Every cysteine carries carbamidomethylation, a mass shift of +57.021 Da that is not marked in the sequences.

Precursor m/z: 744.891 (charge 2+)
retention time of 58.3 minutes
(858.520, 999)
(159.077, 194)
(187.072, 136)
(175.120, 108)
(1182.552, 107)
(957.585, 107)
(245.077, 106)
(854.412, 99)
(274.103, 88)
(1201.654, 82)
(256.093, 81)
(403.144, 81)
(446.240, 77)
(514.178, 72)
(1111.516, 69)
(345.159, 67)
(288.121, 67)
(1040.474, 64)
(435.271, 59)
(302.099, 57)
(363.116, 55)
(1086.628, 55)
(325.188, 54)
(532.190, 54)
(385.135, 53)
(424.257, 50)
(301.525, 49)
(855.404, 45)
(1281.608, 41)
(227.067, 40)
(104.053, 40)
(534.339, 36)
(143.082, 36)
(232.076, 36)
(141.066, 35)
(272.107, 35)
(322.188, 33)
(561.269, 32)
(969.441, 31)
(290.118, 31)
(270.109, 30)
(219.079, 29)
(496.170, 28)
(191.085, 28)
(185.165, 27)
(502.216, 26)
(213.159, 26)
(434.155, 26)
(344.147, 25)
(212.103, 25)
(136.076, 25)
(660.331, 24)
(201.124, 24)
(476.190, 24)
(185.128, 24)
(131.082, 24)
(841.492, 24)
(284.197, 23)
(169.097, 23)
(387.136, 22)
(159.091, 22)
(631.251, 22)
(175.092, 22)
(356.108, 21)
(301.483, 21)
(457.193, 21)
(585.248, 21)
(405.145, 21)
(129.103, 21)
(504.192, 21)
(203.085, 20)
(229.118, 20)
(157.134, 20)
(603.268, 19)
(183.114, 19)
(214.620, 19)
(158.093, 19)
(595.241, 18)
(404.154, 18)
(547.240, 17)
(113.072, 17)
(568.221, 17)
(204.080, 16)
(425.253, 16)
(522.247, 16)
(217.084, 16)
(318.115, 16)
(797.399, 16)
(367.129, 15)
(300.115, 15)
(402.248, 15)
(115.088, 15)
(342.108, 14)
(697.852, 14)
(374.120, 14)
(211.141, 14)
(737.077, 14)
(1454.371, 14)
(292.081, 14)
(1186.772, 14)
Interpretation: TGEDEVPNLVLFR - confident
Modifications: none
Chemical formula: C66H105N17O22
Monoisotopic mass: 1487.7620 Da
Bonds covered: 9 of 12
Protein: Cytochrome ubiquinol oxidase subunit I (OGH68_18355, A0ABY6I8A9)
Location: 369-381
Neutral mass: 1487.767 Da
Order not fixed by the main ion series: T1-G2, P7-L9
Marked peaks: 131.08 -> a2 | 141.07 -> b2-H2O | 158.09 -> y1-NH3 | 159.08 -> b2 | 175.12 -> y1 | 185.17 -> int(LV-CO) | 187.07 -> int(GE) | 201.12 -> int(EV-CO) | 212.10 -> int(PN) | 213.16 -> int(LV) | 217.08 -> int(ED-CO) | 227.07 -> int(ED-H2O) | 229.12 -> int(EV) | 245.08 -> int(ED) | 270.11 -> b3-H2O | 288.12 -> b3 | 302.10 -> int(GED) | 322.19 -> y2 | 325.19 -> int(PNL) | 344.15 -> int(DEV) | 356.11 -> int(EDE-H2O) | 374.12 -> int(EDE) | 385.14 -> b4-H2O | 403.14 -> b4 | 424.26 -> int(VPNL) | 435.27 -> y3 | 504.19 -> a5 | 514.18 -> b5-H2O | 532.19 -> b5 | 534.34 -> y4 | 631.25 -> b6 | 841.49 -> y7-NH3 | 858.52 -> y7 | 957.59 -> y8 | 1086.63 -> y9 | 1201.65 -> y10

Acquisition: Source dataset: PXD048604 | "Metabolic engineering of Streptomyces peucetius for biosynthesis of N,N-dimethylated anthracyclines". The sample comes from Streptomyces peucetius subsp. caesius. Proteins were proteolysed with trypsin. Tandem mass spectra were obtained on Q Exactive HF by means of HCD fragmentation.